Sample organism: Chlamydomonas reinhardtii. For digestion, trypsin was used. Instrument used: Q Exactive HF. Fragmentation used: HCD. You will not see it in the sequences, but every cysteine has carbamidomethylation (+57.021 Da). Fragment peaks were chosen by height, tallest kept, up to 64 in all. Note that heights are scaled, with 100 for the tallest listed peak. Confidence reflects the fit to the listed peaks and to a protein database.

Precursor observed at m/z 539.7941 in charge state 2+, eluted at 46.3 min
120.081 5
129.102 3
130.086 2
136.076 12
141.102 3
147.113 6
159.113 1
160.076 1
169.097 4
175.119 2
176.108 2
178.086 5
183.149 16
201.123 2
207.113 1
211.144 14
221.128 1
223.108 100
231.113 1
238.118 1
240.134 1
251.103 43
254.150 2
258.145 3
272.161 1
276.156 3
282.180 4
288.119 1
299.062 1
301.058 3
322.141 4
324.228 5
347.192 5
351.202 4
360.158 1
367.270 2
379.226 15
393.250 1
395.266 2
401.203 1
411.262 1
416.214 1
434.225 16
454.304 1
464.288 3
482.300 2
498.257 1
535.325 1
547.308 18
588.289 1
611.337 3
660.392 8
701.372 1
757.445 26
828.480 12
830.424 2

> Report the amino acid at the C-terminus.
Lysine, K.

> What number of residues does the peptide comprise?
10 residues long.

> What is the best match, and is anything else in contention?
SYAPIISAEK [near certain]

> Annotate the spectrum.
223.108 = a2 | 251.103 = b2 | 757.445 = y7 | 547.308 = y5 | 434.225 = y4 | 183.149 = int PI-CO | 379.226 = y7^2+ | 211.144 = int PI | 828.480 = y8 | 136.076 = Imm-Y | 660.392 = y6 | 147.113 = y1 | 347.192 = y3 | 324.228 = int PII | 169.097 = int AP | 322.141 = b3 | 282.180 = int API | 276.156 = y2 | 129.102 = y1-H2O | 141.102 = int AP-CO | 611.337 = int PIISAE | 258.145 = y2-H2O | 482.300 = int PIISA | 395.266 = int APII | 130.086 = y1-NH3 | 254.150 = int ISA-H2O | 201.123 = int IS | 411.262 = int PIIS | 288.119 = int SAE | 416.214 = y4-H2O | 272.161 = int ISA | 401.203 = int ISAE